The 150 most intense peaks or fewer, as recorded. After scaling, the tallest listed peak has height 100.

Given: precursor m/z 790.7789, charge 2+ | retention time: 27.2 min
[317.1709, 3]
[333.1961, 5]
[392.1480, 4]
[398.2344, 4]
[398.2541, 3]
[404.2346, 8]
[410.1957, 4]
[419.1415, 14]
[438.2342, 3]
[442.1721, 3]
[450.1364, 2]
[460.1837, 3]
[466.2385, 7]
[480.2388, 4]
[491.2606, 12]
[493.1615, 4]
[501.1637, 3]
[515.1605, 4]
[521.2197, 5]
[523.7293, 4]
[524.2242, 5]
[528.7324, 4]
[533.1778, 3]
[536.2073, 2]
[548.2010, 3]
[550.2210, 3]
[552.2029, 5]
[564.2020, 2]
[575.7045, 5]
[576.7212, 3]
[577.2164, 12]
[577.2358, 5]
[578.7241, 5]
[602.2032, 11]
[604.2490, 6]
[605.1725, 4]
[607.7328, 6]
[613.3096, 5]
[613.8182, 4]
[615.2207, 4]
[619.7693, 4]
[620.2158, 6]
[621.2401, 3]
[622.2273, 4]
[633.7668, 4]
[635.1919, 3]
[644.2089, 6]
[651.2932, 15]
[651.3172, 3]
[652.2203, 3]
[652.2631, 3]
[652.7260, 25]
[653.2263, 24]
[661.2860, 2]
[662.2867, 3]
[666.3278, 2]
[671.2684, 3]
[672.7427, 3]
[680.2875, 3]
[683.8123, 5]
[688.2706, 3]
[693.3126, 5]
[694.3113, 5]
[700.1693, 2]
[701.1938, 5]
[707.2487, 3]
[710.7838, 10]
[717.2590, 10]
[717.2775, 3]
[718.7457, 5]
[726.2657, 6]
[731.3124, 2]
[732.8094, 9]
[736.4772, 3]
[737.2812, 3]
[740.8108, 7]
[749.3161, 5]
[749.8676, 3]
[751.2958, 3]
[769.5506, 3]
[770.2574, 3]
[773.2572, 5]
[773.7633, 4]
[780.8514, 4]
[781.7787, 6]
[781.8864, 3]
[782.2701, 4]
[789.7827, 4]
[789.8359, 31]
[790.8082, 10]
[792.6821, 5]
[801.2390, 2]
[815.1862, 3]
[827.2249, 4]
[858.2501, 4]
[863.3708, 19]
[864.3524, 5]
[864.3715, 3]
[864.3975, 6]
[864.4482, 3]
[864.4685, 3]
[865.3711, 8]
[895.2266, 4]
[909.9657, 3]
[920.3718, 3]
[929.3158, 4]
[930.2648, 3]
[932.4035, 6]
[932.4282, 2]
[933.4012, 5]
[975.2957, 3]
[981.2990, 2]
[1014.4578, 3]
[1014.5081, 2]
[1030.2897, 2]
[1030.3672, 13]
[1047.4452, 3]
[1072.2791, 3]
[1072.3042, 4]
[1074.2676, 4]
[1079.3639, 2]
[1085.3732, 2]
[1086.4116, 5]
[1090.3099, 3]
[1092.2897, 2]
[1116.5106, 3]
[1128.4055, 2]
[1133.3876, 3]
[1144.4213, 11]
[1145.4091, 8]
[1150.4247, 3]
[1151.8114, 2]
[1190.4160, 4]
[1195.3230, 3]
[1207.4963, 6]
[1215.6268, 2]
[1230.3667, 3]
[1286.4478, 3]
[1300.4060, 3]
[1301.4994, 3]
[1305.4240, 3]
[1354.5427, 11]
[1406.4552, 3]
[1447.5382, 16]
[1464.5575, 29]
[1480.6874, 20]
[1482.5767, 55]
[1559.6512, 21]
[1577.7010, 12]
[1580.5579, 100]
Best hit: EFC[Carbamidomethyl]NS[Phospho]PDC[Carbamidomethyl]SAWK, probability 99%
Formula: C63H90N17O25PS2
Monoisotopic mass: 1579.5473 Da
Explained intensity: 34%
Backbone bonds with an ion: 9 of 11
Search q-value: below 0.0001
Protein: Nuclear envelope integral membrane protein 1 (NEMP1, O14524)
Order not shown by the fragments: P6-D7, W11-K12
Peak labels: 333.1961 y2, 404.2346 y3, 419.1415 b3-H2O, 491.2606 y4, 523.7293 y9-H3PO4 2+, 533.1778 b4-H2O, 564.2020 y9-NH3 2+, 620.2158 b5-H3PO4, 644.2089 y10-NH3 2+, 651.2932 y5, 652.7260 y10 2+, 653.2263 y10 2+ isotope, 700.1693 b5-H2O, 717.2590 b6-H3PO4, 726.2657 y11 2+, 781.7787 precursor-H2O 2+, 782.2701 precursor-NH3 2+, 863.3708 y7, 864.3715 y7 isotope, 930.2648 b7, 932.4035 y8-H3PO4, 933.4012 y8-H3PO4 isotope, 1030.3672 y8, 1072.3042 b8-H2O, 1079.3639 b9-H3PO4, 1090.3099 b8, 1144.4213 y9, 1230.3667 b10-H2O, 1286.4478 y10-H2O, 1580.5579 precursor

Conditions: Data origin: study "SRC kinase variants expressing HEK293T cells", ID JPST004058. The origin of the sample is Homo sapiens. Recorded for this sample: strain: HEK293T; material: cell lysate; extract: TiO2 phosphopeptide enrichment; genotype: GFP only (control). enzyme=trypsin.